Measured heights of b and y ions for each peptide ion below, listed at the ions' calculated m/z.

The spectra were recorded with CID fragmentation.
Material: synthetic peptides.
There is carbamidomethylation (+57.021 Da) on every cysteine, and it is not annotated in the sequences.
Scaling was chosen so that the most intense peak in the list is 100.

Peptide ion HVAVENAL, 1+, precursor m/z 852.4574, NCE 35
m/z 237.135 | i 1 | id b2,
m/z 308.172 | i 8 | id b3,
m/z 317.182 | i 1 | id y3,
m/z 407.240 | i 21 | id b4,
m/z 446.225 | i 2 | id y4,
m/z 536.283 | i 27 | id b5,
m/z 545.293 | i 2 | id y5,
m/z 616.330 | i 11 | id y6,
m/z 650.326 | i 30 | id b6,
m/z 715.398 | i 3 | id y7,
m/z 721.363 | i 100 | id b7

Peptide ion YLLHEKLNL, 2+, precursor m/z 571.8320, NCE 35
m/z 244.166 | i 1 | id y4(2+),
m/z 246.145 | i 9 | id y2,
m/z 264.152 | i 1 | id b4(2+),
m/z 277.155 | i 45 | id b2,
m/z 359.229 | i 9 | id y3,
m/z 377.216 | i 40 | id y6(2+),
m/z 390.239 | i 6 | id b3,
m/z 392.721 | i 3 | id b6(2+),
m/z 433.758 | i 100 | id y7(2+),
m/z 449.263 | i 7 | id b7(2+),
m/z 487.324 | i 16 | id y4,
m/z 490.300 | i 21 | id y8(2+),
m/z 506.285 | i 46 | id b8(2+),
m/z 527.298 | i 18 | id b4,
m/z 616.366 | i 42 | id y5,
m/z 656.340 | i 16 | id b5,
m/z 753.425 | i 78 | id y6,
m/z 784.435 | i 12 | id b6,
m/z 866.509 | i 45 | id y7,
m/z 897.519 | i 24 | id b7,
m/z 979.594 | i 1 | id y8,
m/z 1011.562 | i 3 | id b8

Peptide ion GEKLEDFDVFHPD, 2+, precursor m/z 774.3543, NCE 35
m/z 231.098 | i 17 | id y2,
m/z 315.166 | i 6 | id b3,
m/z 365.164 | i 1 | id y6(2+),
m/z 368.156 | i 14 | id y3,
m/z 410.198 | i 19 | id b7(2+),
m/z 428.250 | i 28 | id b4,
m/z 438.698 | i 1 | id y7(2+),
m/z 496.211 | i 3 | id y8(2+),
m/z 515.225 | i 16 | id y4,
m/z 517.245 | i 1 | id b9(2+),
m/z 557.293 | i 25 | id b5,
m/z 614.293 | i 53 | id y5,
m/z 617.275 | i 3 | id y10(2+),
m/z 659.309 | i 42 | id b11(2+),
m/z 672.320 | i 79 | id b6,
m/z 681.322 | i 42 | id y11(2+),
m/z 707.836 | i 36 | id b12(2+),
m/z 729.320 | i 40 | id y6,
m/z 745.844 | i 32 | id y12(2+),
m/z 819.388 | i 19 | id b7,
m/z 876.389 | i 68 | id y7,
m/z 934.415 | i 48 | id b8,
m/z 991.416 | i 60 | id y8,
m/z 1033.484 | i 19 | id b9,
m/z 1120.458 | i 73 | id y9,
m/z 1180.552 | i 32 | id b10,
m/z 1233.542 | i 56 | id y10,
m/z 1317.611 | i 100 | id b11,
m/z 1361.637 | i 2 | id y11

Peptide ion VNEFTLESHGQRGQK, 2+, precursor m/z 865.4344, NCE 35
m/z 275.171 | i 1 | id y2,
m/z 332.193 | i 6 | id y3,
m/z 343.161 | i 6 | id b3,
m/z 449.236 | i 1 | id y8(2+),
m/z 488.294 | i 10 | id y4,
m/z 490.230 | i 3 | id b4,
m/z 513.757 | i 6 | id y9(2+),
m/z 529.251 | i 3 | id b9(2+),
m/z 570.299 | i 7 | id y10(2+),
m/z 591.277 | i 6 | id b5,
m/z 616.353 | i 7 | id y5,
m/z 620.823 | i 22 | id y11(2+),
m/z 621.791 | i 9 | id b11(2+),
m/z 673.374 | i 45 | id y6,
m/z 694.357 | i 57 | id y12(2+),
m/z 699.842 | i 14 | id b12(2+),
m/z 704.361 | i 6 | id b6,
m/z 728.352 | i 18 | id b13(2+),
m/z 758.879 | i 24 | id y13(2+),
m/z 792.382 | i 100 | id b14(2+),
m/z 810.433 | i 41 | id y7,
m/z 815.900 | i 28 | id y14(2+),
m/z 833.404 | i 36 | id b7,
m/z 897.465 | i 78 | id y8,
m/z 920.436 | i 4 | id b8,
m/z 1026.508 | i 50 | id y9,
m/z 1057.495 | i 15 | id b9,
m/z 1114.516 | i 9 | id b10,
m/z 1139.592 | i 26 | id y10,
m/z 1240.639 | i 25 | id y11,
m/z 1242.575 | i 10 | id b11,
m/z 1387.708 | i 6 | id y12,
m/z 1398.676 | i 12 | id b12,
m/z 1455.698 | i 5 | id b13,
m/z 1516.750 | i 1 | id y13,
m/z 1583.756 | i 2 | id b14,
m/z 1630.793 | i 1 | id y14